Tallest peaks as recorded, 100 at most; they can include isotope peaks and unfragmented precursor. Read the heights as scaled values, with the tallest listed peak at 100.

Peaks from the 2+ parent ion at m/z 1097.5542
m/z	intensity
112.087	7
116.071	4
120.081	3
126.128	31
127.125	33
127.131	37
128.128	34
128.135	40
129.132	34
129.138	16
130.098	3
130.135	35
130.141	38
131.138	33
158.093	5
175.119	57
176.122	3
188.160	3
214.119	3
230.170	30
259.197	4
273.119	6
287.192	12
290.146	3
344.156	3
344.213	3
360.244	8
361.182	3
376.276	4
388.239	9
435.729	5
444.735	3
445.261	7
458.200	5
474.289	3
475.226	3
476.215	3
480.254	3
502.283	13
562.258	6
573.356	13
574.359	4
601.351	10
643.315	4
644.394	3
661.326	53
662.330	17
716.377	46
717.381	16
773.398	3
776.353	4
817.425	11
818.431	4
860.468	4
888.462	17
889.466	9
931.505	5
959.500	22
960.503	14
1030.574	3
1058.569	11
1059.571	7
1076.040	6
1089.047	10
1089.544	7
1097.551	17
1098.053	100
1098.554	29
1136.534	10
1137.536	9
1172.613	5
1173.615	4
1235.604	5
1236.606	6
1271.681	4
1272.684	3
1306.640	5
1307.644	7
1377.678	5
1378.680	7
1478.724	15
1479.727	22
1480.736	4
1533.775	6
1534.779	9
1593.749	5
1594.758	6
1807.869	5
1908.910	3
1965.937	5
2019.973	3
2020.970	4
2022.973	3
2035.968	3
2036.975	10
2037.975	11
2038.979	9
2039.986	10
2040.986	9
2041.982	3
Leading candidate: [TMT6plex]-GTGGVDTAAVGGVFDVSNADR - 99%
PTMs: a TMT 6/10/11-plex tag on the N-terminus; Explained intensity: 80%; Protein: Creatine kinase B-type (CKB, P12277); Residues: 321-341; Taxon: Homo sapiens; Observed mass: 2193.094 Da; Stretches of unproven order: none
Marked peaks:
ion	m/z
y1	175.119
y2	290.146
y3	361.182
y4	475.226
y5	562.258
y6	661.326
y7	776.353
y11	1136.534
y12	1235.604
y13	1306.640
y14	1377.678
y15	1478.724
y16	1593.749
b1	287.192
b2	388.239
b3	445.261
b4	502.283
b5	601.351
b6	716.377
b7	817.425
b8	888.462
b9	959.500
b10	1058.569
b12	1172.613
b13	1271.681
b15	1533.775
b20	2019.973
y1-17	158.093
y2-17	273.119
y3-17	344.156
y4-17	458.200
y6-18	643.315
a1	259.197
a2	360.244
a4	474.289
a5	573.356
a8	860.468
a9	931.505
a10	1030.574
precursor-17(2+)	1089.047
precursor(2+)	1097.551
internal GGV	214.119
imm R-17	112.087
imm F	120.081
cleaved tag	230.170
reporter	126.128
reporter	127.125
reporter	127.131
reporter	128.128
reporter	128.135
reporter	129.132
reporter	129.138
reporter	130.135
reporter	130.141
reporter	131.138
y1 iso1	176.122
a5 iso1	574.359
y6 iso1	662.330
b6 iso1	717.381
b7 iso1	818.431
b8 iso1	889.466
b9 iso1	960.503
b10 iso1	1059.571
precursor-17(2+) iso1	1089.544
y11 iso1	1137.536
b12 iso1	1173.615
y12 iso1	1236.606
b13 iso1	1272.684
y13 iso1	1307.644
y14 iso1	1378.680
y15 iso1	1479.727
y15 iso2	1480.736
b15 iso1	1534.779
y16 iso1	1594.758
b20 iso1	2020.970

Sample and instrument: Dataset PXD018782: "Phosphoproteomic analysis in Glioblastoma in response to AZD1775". Source species: Homo sapiens. The protein sample was treated with trypsin for digestion. Frag. method: HCD.